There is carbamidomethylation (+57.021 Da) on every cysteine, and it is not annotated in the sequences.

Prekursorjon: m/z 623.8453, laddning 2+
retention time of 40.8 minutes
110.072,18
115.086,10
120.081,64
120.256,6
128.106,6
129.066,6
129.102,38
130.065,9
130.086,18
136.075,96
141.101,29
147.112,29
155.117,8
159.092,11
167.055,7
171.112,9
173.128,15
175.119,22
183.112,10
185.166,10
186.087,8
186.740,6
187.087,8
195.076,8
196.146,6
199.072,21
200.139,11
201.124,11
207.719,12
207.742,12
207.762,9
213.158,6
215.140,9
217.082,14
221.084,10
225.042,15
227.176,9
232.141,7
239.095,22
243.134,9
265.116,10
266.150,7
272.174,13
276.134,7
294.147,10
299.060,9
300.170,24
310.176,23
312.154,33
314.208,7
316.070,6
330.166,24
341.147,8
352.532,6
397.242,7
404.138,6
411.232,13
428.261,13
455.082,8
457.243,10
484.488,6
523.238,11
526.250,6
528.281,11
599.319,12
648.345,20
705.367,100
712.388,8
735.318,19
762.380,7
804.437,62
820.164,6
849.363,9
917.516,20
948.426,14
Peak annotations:
- 705.367: y7
- 136.075: imm Y
- 804.437: y8
- 312.154: b3-H2O
- 330.166: b3
- 175.119: y1
- 199.072: b2-H2O
- 648.345: y6
- 917.516: y9
- 217.082: b2
- 411.232: y4-NH3
- 428.261: y4
- 314.208: internal SLL
- 232.141: y2
Ranked matches:
1. ESLLVGGYPVGR (confidence 0.99)
Molecular formula: C56H91N15O17; Calculated mass: 1245.6717 Da; Share of listed intensity explained: 38%; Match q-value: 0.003; Precursor neutral mass: 1245.676 Da; Order not fixed by the main ion series: E1-S2, G7-Y8, P9-V10

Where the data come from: Enzyme: trypsin. Instrument and fragmentation method: Q Exactive, HCD.